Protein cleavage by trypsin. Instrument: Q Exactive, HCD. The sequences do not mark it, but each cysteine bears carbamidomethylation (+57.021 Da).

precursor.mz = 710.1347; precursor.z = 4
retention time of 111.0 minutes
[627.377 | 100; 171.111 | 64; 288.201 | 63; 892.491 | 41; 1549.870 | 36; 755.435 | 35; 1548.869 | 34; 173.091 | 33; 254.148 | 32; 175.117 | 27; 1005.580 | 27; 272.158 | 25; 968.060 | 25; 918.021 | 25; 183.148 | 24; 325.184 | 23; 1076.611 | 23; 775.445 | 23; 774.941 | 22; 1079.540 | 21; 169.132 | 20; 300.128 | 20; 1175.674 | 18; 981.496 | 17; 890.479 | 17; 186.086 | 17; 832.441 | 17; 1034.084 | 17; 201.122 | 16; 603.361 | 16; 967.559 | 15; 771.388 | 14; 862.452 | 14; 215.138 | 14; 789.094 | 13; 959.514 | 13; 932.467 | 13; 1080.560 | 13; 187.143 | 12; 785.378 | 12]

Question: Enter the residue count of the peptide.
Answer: 26 amino acid residues.

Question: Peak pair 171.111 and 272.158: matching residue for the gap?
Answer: It works out to 101.047, which fits threonine (T) (residue mass 101.048).

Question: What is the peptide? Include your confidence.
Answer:
1) AVTAMNGQMVGTKPIYVALHQPIEIR (0.99)

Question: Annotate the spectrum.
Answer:
171.111 b2+
173.091 internal-TA
175.117 y1+
186.086 internal-GQ
201.122 internal-VT
254.148 b3-H2O+
272.158 b3+
288.201 y2+
300.128 internal-NGQ
325.184 b4-H2O+
627.377 y5+
755.435 y6+
774.941 y13++
775.445 y13++ isotope
832.441 y22+++
892.491 y7+
918.021 y16++
967.559 y17++
968.060 y17++ isotope
1005.580 y8+
1076.611 y9+
1175.674 y10+
1548.869 y13+
1549.870 y13+ isotope